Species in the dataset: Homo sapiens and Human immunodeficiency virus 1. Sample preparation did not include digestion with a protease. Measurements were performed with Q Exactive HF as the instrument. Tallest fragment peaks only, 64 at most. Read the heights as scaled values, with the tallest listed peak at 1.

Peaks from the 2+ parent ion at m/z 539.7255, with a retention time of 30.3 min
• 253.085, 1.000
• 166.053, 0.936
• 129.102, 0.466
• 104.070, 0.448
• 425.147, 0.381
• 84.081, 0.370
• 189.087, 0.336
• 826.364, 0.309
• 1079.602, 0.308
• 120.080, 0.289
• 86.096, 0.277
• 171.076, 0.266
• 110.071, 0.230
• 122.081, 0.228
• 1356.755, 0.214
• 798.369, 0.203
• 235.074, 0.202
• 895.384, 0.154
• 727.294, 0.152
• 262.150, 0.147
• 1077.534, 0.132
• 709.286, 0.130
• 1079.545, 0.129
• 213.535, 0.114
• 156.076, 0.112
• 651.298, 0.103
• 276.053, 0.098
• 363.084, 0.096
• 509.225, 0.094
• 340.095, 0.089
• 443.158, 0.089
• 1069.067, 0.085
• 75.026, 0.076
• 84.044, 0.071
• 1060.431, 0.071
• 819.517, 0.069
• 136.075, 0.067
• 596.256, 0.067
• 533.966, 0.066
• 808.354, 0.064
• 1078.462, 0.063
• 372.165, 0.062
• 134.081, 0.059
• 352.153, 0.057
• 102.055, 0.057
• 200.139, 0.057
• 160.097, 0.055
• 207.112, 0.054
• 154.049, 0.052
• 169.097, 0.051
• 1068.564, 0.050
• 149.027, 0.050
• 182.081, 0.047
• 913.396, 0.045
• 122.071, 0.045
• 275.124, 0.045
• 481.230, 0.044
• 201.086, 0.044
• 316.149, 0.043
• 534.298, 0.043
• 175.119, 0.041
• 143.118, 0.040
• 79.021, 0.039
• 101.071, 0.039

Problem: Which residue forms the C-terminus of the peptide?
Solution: Methionine, i.e. M.

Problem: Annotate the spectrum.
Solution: 166.053 (y1), 253.085 (y2), 352.153 (y3), 372.165 (b3), 509.225 (b4), 596.256 (b5), 727.294 (b6), 826.364 (b7), 913.396 (b8), 102.055 (y1-CH4SO), 189.087 (y2-CH4SO), 235.074 (y2-H2O), 709.286 (b6-H2O), 808.354 (b7-H2O), 895.384 (b8-H2O), 207.112 (a2), 481.230 (a4), 798.369 (a7), 110.071 (imm(H)), 120.080 (imm(F))

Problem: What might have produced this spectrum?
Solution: {"FSHHSMVSM(ox)": "99%"}